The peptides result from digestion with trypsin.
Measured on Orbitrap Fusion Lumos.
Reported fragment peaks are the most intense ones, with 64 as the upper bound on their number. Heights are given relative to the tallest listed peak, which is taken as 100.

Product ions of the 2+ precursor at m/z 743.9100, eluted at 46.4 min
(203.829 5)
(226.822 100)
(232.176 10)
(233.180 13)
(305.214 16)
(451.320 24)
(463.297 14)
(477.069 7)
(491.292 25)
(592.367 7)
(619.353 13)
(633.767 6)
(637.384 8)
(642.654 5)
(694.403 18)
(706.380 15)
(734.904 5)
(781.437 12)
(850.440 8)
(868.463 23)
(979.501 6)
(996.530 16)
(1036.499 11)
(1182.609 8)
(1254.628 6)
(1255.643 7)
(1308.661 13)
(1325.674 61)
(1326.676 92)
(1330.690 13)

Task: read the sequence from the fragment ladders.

Precursor neutral mass is 1485.805 Da (m/z 743.9100, charge state 2+).

y ladder as read from the C-terminus, with water plus a proton (19.018) as the base:
y1 451.320: +432.302 = K(+304.21)
y? 637.384: +186.064 = a gap that fits W, or A + D, or E + G (order open)
y? 694.403: +57.019 = G
y? 781.437: +87.034 = S
y? 868.463: +87.026 = S
y? 996.530: +128.067 = Q
Last y ion to whole peptide (MH+): 490.28 = W with the terminal +304.21

b series (read from the N-terminus; start 1.007, a proton):
b1 491.292: +490.285 = W with the terminal +304.21
b2 619.353: +128.061 = Q
b3 706.380: +87.027 = S
b5 850.440: +144.060 = a gap that fits G + S (order open)
b7 1036.499: +186.059 = a gap that fits A + D, or E + G (order open)
Spacing between the final b ion and MH+ minus water: 432.30 = K(+304.21)

Result: [+304.2071]-WQSSG{186.059}K[+304.2071], incomplete where a mass is shown.

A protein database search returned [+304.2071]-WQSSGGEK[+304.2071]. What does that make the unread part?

GE weighs 186.064, for the gap of 186.059.
Peptide mass: 1485.807 Da (calculated).

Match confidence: high
Explained peaks: tag ion (305.21), y(1) (451.32), a(1) (463.30), b(1) (491.29), b(2) (619.35), y(3) (637.38), y(4) (694.40), b(3) (706.38), prec-18^2 (734.90), y(5) (781.44), b(5) (850.44), y(6) (868.46), y(7)-17 (979.50), y(7) (996.53), b(7) (1036.50)